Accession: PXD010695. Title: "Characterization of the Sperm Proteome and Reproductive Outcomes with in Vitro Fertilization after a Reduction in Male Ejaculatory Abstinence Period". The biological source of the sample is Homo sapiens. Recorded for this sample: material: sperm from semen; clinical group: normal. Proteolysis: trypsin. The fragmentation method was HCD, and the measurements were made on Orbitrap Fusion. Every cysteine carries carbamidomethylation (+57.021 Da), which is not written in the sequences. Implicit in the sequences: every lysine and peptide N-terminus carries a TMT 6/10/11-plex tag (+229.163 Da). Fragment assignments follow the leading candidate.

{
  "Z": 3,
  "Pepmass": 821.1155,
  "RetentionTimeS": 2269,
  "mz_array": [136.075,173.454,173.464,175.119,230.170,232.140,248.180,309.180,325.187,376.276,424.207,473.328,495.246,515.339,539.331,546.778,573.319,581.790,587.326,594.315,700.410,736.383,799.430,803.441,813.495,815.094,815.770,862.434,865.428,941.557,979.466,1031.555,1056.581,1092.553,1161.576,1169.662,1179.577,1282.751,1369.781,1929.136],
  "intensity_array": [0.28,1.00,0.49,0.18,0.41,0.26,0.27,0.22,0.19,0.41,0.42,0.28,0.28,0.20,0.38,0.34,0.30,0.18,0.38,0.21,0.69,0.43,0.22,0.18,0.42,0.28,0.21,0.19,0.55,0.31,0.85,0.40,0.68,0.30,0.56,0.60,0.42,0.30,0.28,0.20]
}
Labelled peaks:
m/z 136.075: imm. Y
m/z 175.119: y1
m/z 230.170: cleaved tag
m/z 232.140: y2
m/z 573.319: b3
m/z 587.326: y5
m/z 700.410: y6
m/z 736.383: b4
m/z 813.495: y7
m/z 865.428: b5
m/z 941.557: y8
m/z 979.466: b6
m/z 1056.581: y9
m/z 1092.553: b7
m/z 1161.576: b8-H2O
m/z 1169.662: y10
m/z 1179.577: b8
m/z 1282.751: y11
m/z 1369.781: y12
Call: NTQYENLSILDQILQNIGR - very high
Formula: C104[13C]4H178N29[15N]O35
Monoisotopic mass: 2460.3175 Da
Intensity explained: 56%
Backbone bonds with an ion: 14 of 18
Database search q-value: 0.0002
Taxon: Homo sapiens
Stretches of unproven order: N1-Q3, Q15-I17